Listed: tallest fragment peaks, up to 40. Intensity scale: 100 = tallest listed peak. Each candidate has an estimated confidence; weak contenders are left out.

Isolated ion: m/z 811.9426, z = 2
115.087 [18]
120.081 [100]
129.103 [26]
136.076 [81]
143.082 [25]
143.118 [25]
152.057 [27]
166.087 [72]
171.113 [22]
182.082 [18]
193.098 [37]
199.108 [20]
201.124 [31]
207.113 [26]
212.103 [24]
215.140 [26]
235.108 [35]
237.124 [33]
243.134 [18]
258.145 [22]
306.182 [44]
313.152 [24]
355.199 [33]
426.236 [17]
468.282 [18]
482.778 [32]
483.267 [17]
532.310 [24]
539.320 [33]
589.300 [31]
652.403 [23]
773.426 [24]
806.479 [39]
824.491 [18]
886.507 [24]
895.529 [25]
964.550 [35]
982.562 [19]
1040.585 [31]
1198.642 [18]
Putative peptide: YAPTGVIAITAASVAAF (highly likely, 90%)
Mods: none
Calculated mass: 1621.8716 Da
Precursor mass error: -0.6 ppm
Matched intensity: 48%
Bond coverage: 6 of 16
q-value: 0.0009
Precursor neutral mass: 1621.871 Da
Termini: one end was not made by the enzyme
Peaks accounted for: 120.081 -> imm F | 136.076 -> imm Y | 166.087 -> y1 | 235.108 -> b2 | 237.124 -> y2 | 539.320 -> int PTGVIA | 355.199 -> int PTGV | 589.300 -> b6 | 1040.585 -> b11-H2O | 207.113 -> a2 | 886.507 -> b9 | 773.426 -> b8 | 258.145 -> int TGV | 468.282 -> int PTGVI | 1198.642 -> b13-H2O

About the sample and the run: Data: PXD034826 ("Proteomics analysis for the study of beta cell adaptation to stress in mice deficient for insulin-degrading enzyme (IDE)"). Origin (species): Mus musculus. The sample: strain: NOD; material: pancreatic islets. Cleavage enzyme: trypsin. Measured on timsTOF. Peaks come from MaxQuant's processed lists, in which most multiply charged fragments are given as 1+.